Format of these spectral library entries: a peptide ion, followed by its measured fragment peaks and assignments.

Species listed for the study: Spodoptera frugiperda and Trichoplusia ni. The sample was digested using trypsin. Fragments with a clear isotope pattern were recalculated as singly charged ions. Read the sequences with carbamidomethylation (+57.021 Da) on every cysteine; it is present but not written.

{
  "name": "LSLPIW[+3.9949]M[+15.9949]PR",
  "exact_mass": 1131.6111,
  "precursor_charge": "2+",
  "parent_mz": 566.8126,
  "mz": [110.072,120.081,129.102,130.086,133.061,136.076,141.102,143.118,146.060,147.113,155.118,157.134,158.092,159.112,169.097,169.134,173.129,174.055,175.119,183.056,183.113,183.149,185.129,185.165,187.108,187.144,191.118,197.128,199.181,201.123,211.144,214.119,215.139,226.154,227.176,229.116,244.166,245.129,255.146,272.171,288.204,296.196,312.178,329.147,401.217,419.207,442.231,475.231,492.258,528.258,545.285,592.257,609.281,658.369,691.359,720.392,722.367,755.420,819.418,822.393,868.496,887.475,935.474,955.531],
  "i": [0.177,0.347,0.203,0.107,0.045,0.187,0.049,0.039,0.068,0.180,0.032,0.063,0.036,0.040,0.036,0.346,0.186,0.236,0.190,0.041,0.127,0.493,0.039,0.078,0.035,0.054,0.032,0.198,0.144,0.264,0.196,0.040,0.074,0.053,0.071,0.054,0.355,0.045,0.051,0.094,0.036,0.075,0.116,0.056,0.036,0.068,0.042,0.038,0.039,0.076,0.177,0.047,0.396,0.145,0.046,0.071,0.196,1.000,0.711,0.102,0.045,0.108,0.179,0.050],
  "annotation": ["","","","","","","","","","","","","y1-17","","","","a2","","y1","","b2-18","","","","","","","","","b2","","","","","","","","","y2-17","y2","","b3-18","","","internal PIW[+3.9949]","y3","","","","","y4-64","y4-17","y4","y5-64","","","y5","y6-64","y6","","","","","y8-64"]
}
Match confidence: 0.90

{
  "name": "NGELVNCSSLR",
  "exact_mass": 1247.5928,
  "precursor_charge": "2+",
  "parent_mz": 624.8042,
  "mz": [110.072,120.081,127.050,129.102,130.087,136.062,136.076,141.102,144.077,145.097,147.113,155.045,155.082,159.077,169.097,172.072,173.092,173.129,175.119,185.165,187.071,187.108,197.129,199.071,200.103,201.123,215.103,215.139,217.082,223.108,234.145,242.077,243.134,266.077,270.139,283.104,284.087,300.156,301.114,303.214,369.176,375.235,397.171,414.198,462.264,482.283,605.285,611.254,622.297,646.350,719.314,733.385,736.340,822.349,835.408,840.358,903.489,933.471,948.493,1034.526,1077.542,1144.545,1187.538,1248.620],
  "i": [0.190,0.074,0.052,0.286,0.134,0.076,0.265,0.141,0.089,0.056,0.186,0.082,0.053,0.071,0.166,0.465,0.058,0.090,0.307,0.059,0.065,0.071,0.052,0.065,0.076,0.091,0.095,0.068,0.053,0.114,0.058,0.091,0.067,0.061,0.057,0.059,0.159,0.069,0.694,0.076,0.050,0.050,0.086,0.138,0.138,0.056,0.056,0.058,0.189,0.067,0.111,0.214,1.000,0.234,0.821,0.086,0.190,0.050,0.609,0.175,0.098,0.078,0.068,0.145],
  "annotation": ["","","","","","","","","a2","","","b2-17","","internal GE-28","","b2","","internal SL-28","y1","","internal GE","","","","","internal SL","","internal EL-28","","","","","internal EL","","","b3-18","b3-17","internal GEL","b3","","","y3","b4-17","b4","y4","","","","y5","","y6-17","","y6","","y7","","","","y8","","y9","","",""]
}
Match confidence: 0.99

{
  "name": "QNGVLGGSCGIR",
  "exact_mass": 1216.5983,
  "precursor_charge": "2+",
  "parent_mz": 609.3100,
  "mz": [110.072,120.066,120.081,129.102,130.087,136.076,143.118,147.113,155.082,157.134,158.093,171.113,174.055,175.119,176.107,185.129,187.144,195.089,197.129,200.139,215.139,219.113,221.129,225.099,226.082,228.134,231.113,243.110,244.093,249.123,267.113,275.126,283.107,288.203,300.130,302.150,311.103,336.167,337.149,354.176,381.682,382.177,505.273,513.316,562.258,649.312,666.289,676.344,706.329,715.413,728.405,762.355,805.379,819.398,831.425,905.458,914.458,918.491,934.403,942.465,975.505,1033.471,1199.596,1216.604],
  "i": [0.427,0.096,0.656,0.498,0.101,0.231,0.153,0.153,0.090,0.475,0.087,0.090,0.102,0.464,0.279,0.438,0.083,0.119,0.095,0.171,0.097,0.088,0.269,0.136,0.152,0.084,0.402,0.091,0.085,0.132,0.220,0.086,0.262,0.123,0.112,0.099,0.115,0.309,0.178,0.173,0.105,0.114,0.127,0.102,0.149,0.126,0.082,0.112,0.681,0.158,0.090,0.194,0.209,1.000,0.109,0.100,0.149,0.124,0.373,0.103,0.214,0.141,0.172,0.083],
  "annotation": ["","","","","","","","","","","y1-17","","","y1","","","","","","","","","","b2-18","b2-17","internal LGG","","b2","","","","","b3-17","y2","b3","","","","","","","b4-17","","","","y6","","","y7","","","","","","","","","y9","","","y10","","",""]
}
Match confidence: 0.90

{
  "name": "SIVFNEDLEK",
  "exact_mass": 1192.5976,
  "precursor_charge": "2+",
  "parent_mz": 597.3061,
  "mz": [110.071,120.081,128.107,129.066,129.102,130.086,136.076,143.118,147.113,157.133,162.091,169.097,173.128,175.119,183.113,185.128,185.165,197.128,199.180,201.123,207.112,215.139,217.098,219.149,226.082,234.144,235.107,239.109,240.135,243.132,244.093,247.144,249.097,251.150,258.144,262.118,267.109,276.154,300.191,308.171,332.124,350.134,359.119,381.212,389.239,413.215,437.213,472.201,504.267,506.187,583.319,601.241,633.310,647.315,696.404,730.331,747.350,843.474,894.420,898.427,958.496,993.486,1045.531,1086.606],
  "i": [0.228,1.000,0.037,0.023,0.150,0.077,0.071,0.021,0.114,0.067,0.063,0.020,0.796,0.081,0.021,0.053,0.031,0.028,0.031,0.324,0.139,0.030,0.034,0.077,0.021,0.031,0.080,0.033,0.026,0.021,0.045,0.023,0.020,0.036,0.082,0.036,0.089,0.062,0.033,0.044,0.046,0.072,0.065,0.025,0.053,0.092,0.030,0.034,0.052,0.038,0.088,0.020,0.034,0.033,0.048,0.025,0.099,0.035,0.151,0.041,0.032,0.108,0.035,0.043],
  "annotation": ["","imm(F)","","","y1-18","y1-17","","","y1","","","","a2","","b2-18","","","","","b2","","internal LE-28","","internal VF-28","internal NE-18","","","","","internal LE","internal NE","internal VF","","","y2-18","internal FN","","y2","b3","","","","internal NED","","y3","","","internal NEDL","y4","internal FNED","","","y5","","","y6-17","y6","","y7","","","y8","",""]
}
Match confidence: 0.99